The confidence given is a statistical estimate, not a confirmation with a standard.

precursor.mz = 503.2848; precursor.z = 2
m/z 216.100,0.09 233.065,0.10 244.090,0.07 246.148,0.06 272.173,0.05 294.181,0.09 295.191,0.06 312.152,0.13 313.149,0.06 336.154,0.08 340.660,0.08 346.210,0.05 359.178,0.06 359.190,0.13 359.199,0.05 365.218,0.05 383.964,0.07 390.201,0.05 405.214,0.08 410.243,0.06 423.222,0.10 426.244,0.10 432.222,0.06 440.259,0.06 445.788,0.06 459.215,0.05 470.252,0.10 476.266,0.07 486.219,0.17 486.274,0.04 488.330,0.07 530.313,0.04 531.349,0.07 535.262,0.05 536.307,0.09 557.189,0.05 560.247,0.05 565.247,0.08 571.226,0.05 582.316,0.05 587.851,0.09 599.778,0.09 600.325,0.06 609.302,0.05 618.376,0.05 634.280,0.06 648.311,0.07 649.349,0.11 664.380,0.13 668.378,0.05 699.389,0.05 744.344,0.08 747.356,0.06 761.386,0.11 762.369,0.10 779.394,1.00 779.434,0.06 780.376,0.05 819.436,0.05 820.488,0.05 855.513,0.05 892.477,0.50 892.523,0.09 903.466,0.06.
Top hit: LLDQLEFK
Confidence: very high
Modifications: none
Chemical formula: C47H76N10O14
Theoretical neutral mass: 1004.5542 Da
Cleavages seen: 5 of 7
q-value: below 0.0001
Taxon: Brucella abortus
Order not shown by the fragments: D3-Q4, F7-K8
Fragment matches: 294.181 y2, 390.201 y6++, 405.214 y3-H2O, 423.222 y3, 486.219 int(DQLE), 536.307 y4, 761.386 y6-H2O, 762.369 y6-NH3, 779.394 y6, 892.477 y7

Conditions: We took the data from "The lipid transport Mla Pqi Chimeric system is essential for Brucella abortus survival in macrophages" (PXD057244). Taxonomy: Brucella abortus. Sample conditions: material: cell lysate; extract: Strep-tag affinity pull-down of MpcA (MagStrep XT beads). Digested with trypsin. Instrument for these spectra: timsTOF Pro.